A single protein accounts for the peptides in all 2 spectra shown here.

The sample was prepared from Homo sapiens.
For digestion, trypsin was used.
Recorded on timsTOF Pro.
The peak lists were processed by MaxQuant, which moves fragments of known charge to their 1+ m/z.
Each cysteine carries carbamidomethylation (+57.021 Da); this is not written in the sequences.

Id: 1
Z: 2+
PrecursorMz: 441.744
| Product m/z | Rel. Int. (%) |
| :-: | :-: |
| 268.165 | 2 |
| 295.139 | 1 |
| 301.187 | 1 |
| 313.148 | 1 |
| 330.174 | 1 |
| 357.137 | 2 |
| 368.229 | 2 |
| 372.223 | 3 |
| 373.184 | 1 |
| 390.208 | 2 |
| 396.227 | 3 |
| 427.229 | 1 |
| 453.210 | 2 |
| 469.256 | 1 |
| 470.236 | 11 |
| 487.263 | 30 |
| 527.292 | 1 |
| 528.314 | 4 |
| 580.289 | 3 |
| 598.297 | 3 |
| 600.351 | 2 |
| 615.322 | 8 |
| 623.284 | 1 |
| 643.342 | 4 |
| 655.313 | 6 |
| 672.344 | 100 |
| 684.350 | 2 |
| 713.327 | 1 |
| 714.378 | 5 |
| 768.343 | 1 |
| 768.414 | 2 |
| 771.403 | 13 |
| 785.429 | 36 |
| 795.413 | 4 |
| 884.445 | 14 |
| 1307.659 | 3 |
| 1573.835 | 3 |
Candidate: PIGQPSQR
ID confidence: almost certain, 99%
Interpreted peaks: 268.165 = b3 | 295.139 = QPS-H2O internal | 313.148 = QPS internal | 368.229 = a4 | 373.184 = y3-NH3 | 390.208 = y3 | 396.227 = b4 | 469.256 = y4-H2O | 470.236 = y4-NH3 | 487.263 = y4 | 598.297 = y5-NH3 | 615.322 = y5 | 655.313 = y6-NH3 | 672.344 = y6 | 785.429 = y7

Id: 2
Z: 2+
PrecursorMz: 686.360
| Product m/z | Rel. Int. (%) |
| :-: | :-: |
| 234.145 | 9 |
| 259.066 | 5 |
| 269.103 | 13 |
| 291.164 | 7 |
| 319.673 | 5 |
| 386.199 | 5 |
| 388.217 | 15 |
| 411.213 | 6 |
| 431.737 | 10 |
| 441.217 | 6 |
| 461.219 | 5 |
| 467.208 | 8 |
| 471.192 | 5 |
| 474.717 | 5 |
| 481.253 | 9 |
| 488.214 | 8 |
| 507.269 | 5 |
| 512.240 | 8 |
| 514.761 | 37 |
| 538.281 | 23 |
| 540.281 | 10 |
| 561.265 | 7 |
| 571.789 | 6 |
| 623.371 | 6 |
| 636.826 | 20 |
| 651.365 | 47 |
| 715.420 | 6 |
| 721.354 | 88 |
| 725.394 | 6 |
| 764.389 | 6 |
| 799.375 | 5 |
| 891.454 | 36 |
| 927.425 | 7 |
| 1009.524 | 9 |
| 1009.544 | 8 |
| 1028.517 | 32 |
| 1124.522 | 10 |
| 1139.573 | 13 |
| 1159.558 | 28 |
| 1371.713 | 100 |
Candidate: VIMHGIPNFESK
ID confidence: almost certain, 99%
Interpreted peaks: 234.145 = y2 | 431.737 = b8++ | 481.253 = b4 | 488.214 = PNFE internal | 514.761 = y9++ | 538.281 = b5 | 623.371 = a6 | 636.826 = y11++ | 651.365 = b6 | 721.354 = y6 | 891.454 = y8 | 1009.524 = b9 | 1028.517 = y9 | 1159.558 = y10 | 1371.713 = prec

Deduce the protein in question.
Tensin-1 (TNS1, Q9HBL0).